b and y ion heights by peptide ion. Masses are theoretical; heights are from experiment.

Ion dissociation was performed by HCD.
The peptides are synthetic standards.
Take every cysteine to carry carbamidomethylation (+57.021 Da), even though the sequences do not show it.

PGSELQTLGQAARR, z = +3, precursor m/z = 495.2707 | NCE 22
155.081 19 b2
175.119 5 y1
242.114 6 b3
329.691 2 y6++
371.156 9 b4
436.757 8 y8++
484.240 6 b5
500.786 22 y9++
557.328 30 y10++
612.299 3 b6
621.849 13 y11++
655.347 4 b13++
665.365 47 y12++
693.876 100 y13++

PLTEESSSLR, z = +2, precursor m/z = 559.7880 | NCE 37
175.119 81 y1
211.144 38 b2
549.299 24 y5
678.342 28 y6
807.384 26 y7
908.432 100 y8
1021.516 27 y9

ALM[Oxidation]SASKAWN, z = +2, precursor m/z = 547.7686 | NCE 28
133.061 59 y1
185.128 65 b2
319.140 12 y2
332.164 53 b3
388.702 4 b8++
390.177 4 y3
419.196 10 b4
455.708 100 y8++
481.742 18 b9++
490.233 13 b5
512.250 24 y9++
518.272 12 y4
577.265 5 b6
605.304 46 y5
676.341 32 y6
705.360 5 b7
763.373 99 y7
776.397 42 b8
910.409 54 y8
962.476 19 b9

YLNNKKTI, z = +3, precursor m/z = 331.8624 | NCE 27
132.102 21 y1
233.150 13 y2
277.155 4 b2
302.195 6 y5++
359.216 63 y6++
361.245 15 y3
391.198 2 b3
415.758 100 y7++
489.340 12 y4
603.382 20 y5
717.425 44 y6

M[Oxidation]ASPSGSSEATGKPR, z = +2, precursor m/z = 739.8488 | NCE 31
219.080 67 b2
272.172 12 y2
306.112 29 b3
457.288 7 y4
587.297 61 y12++
629.373 10 y6
630.813 42 y13++
845.448 14 y8
932.480 7 y9
989.501 15 y10
1076.533 9 y11
1173.586 100 y12
1260.618 17 y13

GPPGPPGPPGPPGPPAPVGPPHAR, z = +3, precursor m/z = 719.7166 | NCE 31
155.081 15 b2
175.119 5 y1
240.638 1 y4++
246.156 2 y2
252.134 17 b3
289.164 5 y5++
309.156 11 b4
317.675 6 y6++
367.209 1 y7++
383.215 1 y3
406.208 24 b5
415.735 37 y8++
451.254 2 y9++
480.268 5 y4
499.780 4 y10++
503.261 22 b6
548.307 62 y11++
560.283 21 b7
577.320 23 y5
625.344 5 y13++
634.342 49 y6
657.336 12 b8
673.870 16 y14++
702.381 3 y15++
733.410 13 y7
750.907 2 y16++
754.388 11 b9
799.434 11 y17++
811.410 66 b10
827.944 5 y18++
830.463 100 y8
876.471 4 y19++
901.500 15 y9
908.462 7 b11
924.997 13 y20++
953.508 5 y21++
998.553 68 y10
1002.034 14 y22++
1005.515 3 b12
1062.537 83 b13
1095.606 11 y11
1152.627 12 y12
1159.589 1 b14
1249.680 12 y13
1327.679 17 b16
1346.733 1 y14
1403.754 1 y15
1500.807 1 y16
1523.801 1 b18
1580.822 1 b19

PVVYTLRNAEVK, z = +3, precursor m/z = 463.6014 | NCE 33
147.113 53 y1
197.128 58 b2
246.181 57 y2
296.197 11 b3
415.248 10 y7++
415.250 10 b7++
459.260 2 b4
465.772 6 y8++
472.272 3 b8++
507.790 5 b9++
547.304 42 y9++
560.304 6 y5
560.308 6 b5
572.311 6 b10++
596.838 100 y10++
646.372 45 y11++
716.405 4 y6
829.489 4 y7
829.493 4 b7
930.537 16 y8
1093.600 12 y9
1143.616 4 b10

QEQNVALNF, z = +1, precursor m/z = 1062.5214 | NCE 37
258.108 100 b2
280.129 55 y2
386.167 70 b3
500.210 34 b4
599.278 9 b5
670.315 9 b6

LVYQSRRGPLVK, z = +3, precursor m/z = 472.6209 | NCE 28
147.113 21 y1
213.160 6 b2
246.181 2 y2
520.820 3 y9++
529.299 6 b9++
585.841 25 b10++
602.352 100 y10++
635.375 39 b11++
651.886 51 y11++

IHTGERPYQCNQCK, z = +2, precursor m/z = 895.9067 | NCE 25
251.150 48 b2
307.143 75 y2
694.363 65 b6
770.835 97 y12++
822.854 100 b13++
839.365 54 y13++
1082.538 29 b9
1097.450 34 y8
1253.551 36 y9
1356.611 45 b11
1439.615 30 y11
1484.670 45 b12
1540.663 42 y12

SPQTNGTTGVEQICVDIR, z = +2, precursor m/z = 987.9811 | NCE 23
175.119 31 y1
288.203 100 y2
313.151 11 b3
403.230 43 y3
414.198 35 b4
502.298 17 y4
528.241 24 b5
585.263 8 b6
662.329 97 y5
686.310 15 b7
775.413 39 y6
787.358 14 b8
831.909 9 y15++
895.939 52 y16++
903.472 36 y7
943.448 32 b10
944.465 49 y17++
1032.514 93 y8
1072.491 13 b11
1131.583 12 y9
1188.604 87 y10
1200.549 20 b12
1289.652 61 y11
1313.633 35 b13
1390.699 17 y12
1447.721 57 y13
1473.664 10 b14
1561.764 33 y14
1572.732 20 b15
1662.812 30 y15
1687.759 26 b16
1800.843 9 b17

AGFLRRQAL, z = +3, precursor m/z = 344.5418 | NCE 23
129.066 2 b2
132.102 1 y1
203.139 1 y2
276.134 1 b3
322.204 1 y5++
331.198 1 y3
351.214 1 b6++
378.746 4 y6++
389.218 1 b4
415.243 1 b7++
450.762 1 b8++
452.280 26 y7++
480.791 100 y8++
487.299 1 y4